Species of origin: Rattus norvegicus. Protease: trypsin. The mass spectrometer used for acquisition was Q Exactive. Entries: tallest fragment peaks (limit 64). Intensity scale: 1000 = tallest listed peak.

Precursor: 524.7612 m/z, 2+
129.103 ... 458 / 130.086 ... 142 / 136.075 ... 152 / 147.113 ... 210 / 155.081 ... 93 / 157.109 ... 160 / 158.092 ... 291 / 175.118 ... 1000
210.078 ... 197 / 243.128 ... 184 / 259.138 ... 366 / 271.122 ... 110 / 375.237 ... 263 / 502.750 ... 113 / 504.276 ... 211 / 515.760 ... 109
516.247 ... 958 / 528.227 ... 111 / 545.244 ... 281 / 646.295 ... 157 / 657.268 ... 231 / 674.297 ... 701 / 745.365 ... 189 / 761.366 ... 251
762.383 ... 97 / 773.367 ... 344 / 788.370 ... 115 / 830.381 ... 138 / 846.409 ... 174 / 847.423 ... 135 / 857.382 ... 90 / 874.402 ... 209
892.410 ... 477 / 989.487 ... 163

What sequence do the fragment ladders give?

The precursor has m/z 524.7612 and charge 2+, which gives a neutral mass of 1047.508 Da.

Series: y; read from: C-terminus; start: water plus a proton (19.018):
y1 175.118: +156.100 = R
y3 375.237: +200.119 = a gap that fits L/I + S, or T + V (order open)
y4 504.276: +129.039 = E
y6 761.366: +257.090 = a gap that fits C(+57.02) + P, or E + Q (order open)
y7 892.410: +131.044 = M
From the last y ion up to MH+: 156.11 = R

b series, read from the N-terminus, beginning at a proton (1.007):
b ion 545.244: +544.237 = a stretch of undetermined residues
b ion 674.297: +129.053 = E
b ion 773.367: +99.070 = V
b ion 874.402: +101.035 = T
MH+ - H2O - last b ion: 156.10 = R

Sequence with mass gaps: RM<gap 257.090>EVTR.

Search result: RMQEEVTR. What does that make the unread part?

Gap 257.090 -> QE (257.101)
The peptide's calculated mass is 1047.513 Da.

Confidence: very strong, 99%
Marked peaks:
y1 175.118
y3 375.237
y4 504.276
y6 761.366
y7 892.410
b4 545.244
b5 674.297
b6 773.367
b7 874.402
y1-H2O 157.109
y1-NH3 158.092
y2-NH3 259.138
b2-NH3 271.122
b4-NH3 528.227
b5-NH3 657.268
b7-NH3 857.382
a5 646.295
a6 745.365
a7 846.409
precursor-H2O++ 515.760
precursor-NH3++ 516.247